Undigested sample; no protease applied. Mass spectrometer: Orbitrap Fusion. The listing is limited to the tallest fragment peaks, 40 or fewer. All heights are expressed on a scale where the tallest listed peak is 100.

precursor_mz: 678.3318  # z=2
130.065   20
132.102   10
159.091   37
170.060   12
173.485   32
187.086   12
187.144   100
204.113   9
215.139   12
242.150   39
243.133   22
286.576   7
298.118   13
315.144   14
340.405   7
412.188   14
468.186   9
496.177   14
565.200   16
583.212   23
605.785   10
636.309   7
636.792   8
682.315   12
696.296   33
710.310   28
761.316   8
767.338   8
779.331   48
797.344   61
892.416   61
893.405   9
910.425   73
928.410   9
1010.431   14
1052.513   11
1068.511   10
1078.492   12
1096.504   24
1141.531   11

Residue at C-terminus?
It is leucine or isoleucine (L/I).

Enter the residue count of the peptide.
A total of 11 residues.

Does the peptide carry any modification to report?
No modification to report.

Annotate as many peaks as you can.
132.102 [y1]; 1141.531 [y9]; 215.139 [b2]; 710.310 [b6]; 797.344 [b7]; 910.425 [b8]; 1096.504 [b9]; 242.150 [y2-H2O]; 243.133 [y2-NH3]; 779.331 [b7-H2O]; 892.416 [b8-H2O]; 893.405 [b8-NH3]; 1078.492 [b9-H2O]; 187.144 [a2]; 682.315 [a6]; 1068.511 [a9]; 315.144 [internal WQ]; 468.186 [internal ENHS]; 496.177 [internal DENH]; 159.091 [immonium W]

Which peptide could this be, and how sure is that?
TLDENHSIWQL, confident

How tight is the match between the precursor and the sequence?
Compared with the calculated m/z (678.3331), the error amounts to -2.0 ppm.